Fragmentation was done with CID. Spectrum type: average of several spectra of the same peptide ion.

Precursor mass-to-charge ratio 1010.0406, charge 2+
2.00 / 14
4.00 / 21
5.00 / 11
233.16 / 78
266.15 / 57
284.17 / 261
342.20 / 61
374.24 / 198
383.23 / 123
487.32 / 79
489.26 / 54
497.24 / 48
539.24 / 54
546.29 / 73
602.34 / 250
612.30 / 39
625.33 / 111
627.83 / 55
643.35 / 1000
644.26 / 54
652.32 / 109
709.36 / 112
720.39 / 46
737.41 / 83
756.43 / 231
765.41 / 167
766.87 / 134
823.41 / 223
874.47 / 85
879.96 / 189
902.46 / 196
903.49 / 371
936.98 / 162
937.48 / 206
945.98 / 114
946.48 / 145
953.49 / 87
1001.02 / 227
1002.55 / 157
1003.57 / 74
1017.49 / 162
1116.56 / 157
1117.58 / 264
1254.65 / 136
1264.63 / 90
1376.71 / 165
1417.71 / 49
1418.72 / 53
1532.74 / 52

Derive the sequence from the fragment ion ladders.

Neutral mass 2018.067 Da (precursor m/z 1010.0406, 2+).

y ions in order from the C-terminus, measured from water plus a proton (19.018):
y2 284.17: +265.15 = a gap (could be H + K, in either order)
y3 383.23: +99.06 = V
y4 546.29: +163.06 = Y
y5 643.35: +97.06 = P
y6 756.43: +113.08 = L/I
y7 903.49: +147.06 = F
y8 1002.55: +99.06 = V
y9 1117.58: +115.03 = D
y10 1254.65: +137.07 = H
y11 1417.71: +163.06 = Y
y12 1532.74: +115.03 = D
Going from the last y ion to the whole peptide (MH+): 486.33 = a stretch of undetermined residues

Starting from a proton (1.007), the b series reads from the N-terminus:
b 374.24: +373.23 = a stretch of undetermined residues
b 487.32: +113.08 = L/I
b 602.34: +115.02 = D
b 765.41: +163.07 = Y
b 902.46: +137.05 = H
b 1017.49: +115.03 = D
b 1116.56: +99.07 = V
b 1376.71: +260.15 = a gap (could be F + L/I, in either order)

These singly charged ions give only part of the sequence: (373.23 Da)LDYHDVFLPYV(265.15 Da). L = Leu or Ile.

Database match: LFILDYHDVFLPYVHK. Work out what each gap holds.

373.23 = LFI (calculated 373.237)
265.15 = HK (calculated 265.154)
The peptide's calculated mass is 2018.067 Da.

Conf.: firm, 99%
Peak labels:
a2+ 233.16
y2-H2O+ 266.15
y2+ 284.17
internal ILD 342.20
b3+ 374.24
y3+ 383.23
b4+ 487.32
internal FILD 489.26
internal PYVH 497.24
y4+ 546.29
b5+ 602.34
y10++ 627.83
y5+ 643.35
y11++ 709.36
a6+ 737.41
y6+ 756.43
b6+ 765.41
y12++ 766.87
y13++ 823.41
a7+ 874.47
y14++ 879.96
b7+ 902.46
y7+ 903.49
b15++ 936.98
b15++ isotope 937.48
y15++ 953.49
precursor-H2O++ 1001.02
y8+ 1002.55
y8+ isotope 1003.57
b8+ 1017.49
b9+ 1116.56
y9+ 1117.58
y10+ 1254.65
b11+ 1376.71
y11+ 1417.71
y11+ isotope 1418.72
y12+ 1532.74